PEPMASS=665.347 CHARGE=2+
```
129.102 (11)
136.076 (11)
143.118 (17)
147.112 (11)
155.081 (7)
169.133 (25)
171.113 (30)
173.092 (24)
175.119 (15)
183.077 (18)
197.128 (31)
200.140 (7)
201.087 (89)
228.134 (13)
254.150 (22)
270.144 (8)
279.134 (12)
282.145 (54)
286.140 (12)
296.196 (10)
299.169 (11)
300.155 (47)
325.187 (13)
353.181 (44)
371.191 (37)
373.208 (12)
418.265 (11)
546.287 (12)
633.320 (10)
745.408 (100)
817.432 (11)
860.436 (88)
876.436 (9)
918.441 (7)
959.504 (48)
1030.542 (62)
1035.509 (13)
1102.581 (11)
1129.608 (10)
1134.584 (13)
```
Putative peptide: EAVAVDPTESALK
ID confidence: 0.99
Close rivals: none
PTMs: none; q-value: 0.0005; Neutral mass: 1328.679 Da; Order not shown by the fragments: E1-A2, P7-E9, S10-L12
Marked peaks:
745.408 y7+
201.087 b2+
860.436 y8+
1030.542 y10+
282.145 b3-H2O+
959.504 y9+
300.155 b3+
353.181 b4-H2O+
371.191 b4+
171.113 int(AV)
173.092 a2+
183.077 b2-H2O+
143.118 int(AV-CO)
286.140 int(AVD)
373.208 y7++
418.265 y4+
147.112 y1+
129.102 y1-H2O+
1129.608 y11+

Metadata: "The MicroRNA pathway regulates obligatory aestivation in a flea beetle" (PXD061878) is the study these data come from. Species of origin: Psylliodes chrysocephalus. Experimental condition: material: whole body, adult females (pool of 4). Cleavage enzyme: trypsin. Instrument = Q Exactive; fragmentation = HCD.